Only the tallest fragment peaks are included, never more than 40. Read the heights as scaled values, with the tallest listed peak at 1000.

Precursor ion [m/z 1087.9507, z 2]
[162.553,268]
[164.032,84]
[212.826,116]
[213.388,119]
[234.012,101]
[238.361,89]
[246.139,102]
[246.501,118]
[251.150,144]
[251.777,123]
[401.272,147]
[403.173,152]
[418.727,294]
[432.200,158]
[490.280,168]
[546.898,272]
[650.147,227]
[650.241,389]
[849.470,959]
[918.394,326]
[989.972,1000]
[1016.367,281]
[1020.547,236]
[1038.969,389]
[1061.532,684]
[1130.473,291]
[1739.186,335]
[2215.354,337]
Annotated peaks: 849.470 = y7, 1061.532 = y9 +PD, 251.150 = b2 +HL, 490.280 = b5-H3PO4, 1016.367 = b9-H3PO4, 1038.969 = prec-H3PO4++
Leading candidate: HLGS(+79.97)LS(+79.97)EDDPDPDTLYLK - toss-up
Observed mass: 2173.887 Da

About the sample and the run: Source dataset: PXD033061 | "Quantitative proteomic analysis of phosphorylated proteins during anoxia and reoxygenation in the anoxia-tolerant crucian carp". This one is from Carassius carassius. The study asks how protein phosphorylation in the brain and liver of the anoxia-tolerant crucian carp changes during anoxia and reoxygenation. Fish were kept 5 days in normoxia, 5 days in anoxia, or 5 days in anoxia followed by 1 day of reoxygenation, and phosphopeptides were quantified label-free. This deposit holds only brain runs. Sample conditions: material: brain; extract: phosphopeptides (TiO2 enrichment). Digestion protease: trypsin. MS instrument: Q Exactive.